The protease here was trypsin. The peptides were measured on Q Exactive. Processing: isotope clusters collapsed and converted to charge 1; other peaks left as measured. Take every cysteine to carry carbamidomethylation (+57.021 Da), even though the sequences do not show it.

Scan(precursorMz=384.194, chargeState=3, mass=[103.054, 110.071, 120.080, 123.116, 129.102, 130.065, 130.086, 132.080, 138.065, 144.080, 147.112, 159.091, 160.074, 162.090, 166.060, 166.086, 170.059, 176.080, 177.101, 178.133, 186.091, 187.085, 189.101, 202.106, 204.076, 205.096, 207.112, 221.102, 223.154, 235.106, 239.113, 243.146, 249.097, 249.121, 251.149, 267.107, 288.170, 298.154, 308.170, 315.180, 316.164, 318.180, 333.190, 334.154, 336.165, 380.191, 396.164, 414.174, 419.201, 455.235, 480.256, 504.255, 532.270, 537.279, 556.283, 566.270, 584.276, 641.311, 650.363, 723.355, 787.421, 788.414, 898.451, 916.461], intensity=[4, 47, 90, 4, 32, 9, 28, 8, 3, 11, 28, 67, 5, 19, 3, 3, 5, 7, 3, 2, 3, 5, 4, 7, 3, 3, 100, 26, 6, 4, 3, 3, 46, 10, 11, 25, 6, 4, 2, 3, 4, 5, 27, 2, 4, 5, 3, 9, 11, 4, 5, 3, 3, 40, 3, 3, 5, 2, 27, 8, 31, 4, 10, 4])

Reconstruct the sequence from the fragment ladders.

Precursor m/z 384.194, charge 3+, neutral mass 1149.560 Da.

Stepping through the y ions from the C-terminus, beginning from water plus a proton (19.018):
y1 147.112: +128.094 = K
y2 333.190: +186.078 = W
y3 480.256: +147.066 = F
y4 537.279: +57.023 = G
y5 650.363: +113.084 = L/I
y6 787.421: +137.058 = H
y7 916.461: +129.040 = E
MH+ - last y ion: 234.11 = a mass that would fit A + Y, or F + S, or H + P

Result: <234.11>EHLGFWK, incomplete where a mass is shown. L is written for L/I.

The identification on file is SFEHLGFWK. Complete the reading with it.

Gap 234.11 -> SF (234.100)
Whole peptide: calculated 1149.561 Da, measured 1149.560.

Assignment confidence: confident, 99%
Assigned peaks: 147.11 y1, 333.19 y2, 480.26 y3, 537.28 y4, 650.36 y5, 787.42 y6, 916.46 y7, 532.27 y8^2, 235.11 b2, 129.10 y1-H2O, 130.09 y1-NH3, 315.18 y2-H2O, 316.16 y2-NH3, 898.45 y7-H2O, 207.11 a2, 177.10 internal GF-CO, 205.10 internal GF, 223.15 internal HL-CO, 239.11 internal EH-CO, 249.10 internal EH-H2O, 251.15 internal HL, 267.11 internal EH, 308.17 internal HLG, 318.18 internal LGF, 334.15 internal FW, 380.19 internal EHL, 396.16 internal FEH-H2O, 414.17 internal FEH, 455.24 internal HLGF, 504.26 internal LGFW, 110.07 Imm-H, 120.08 Imm-F, 159.09 Imm-W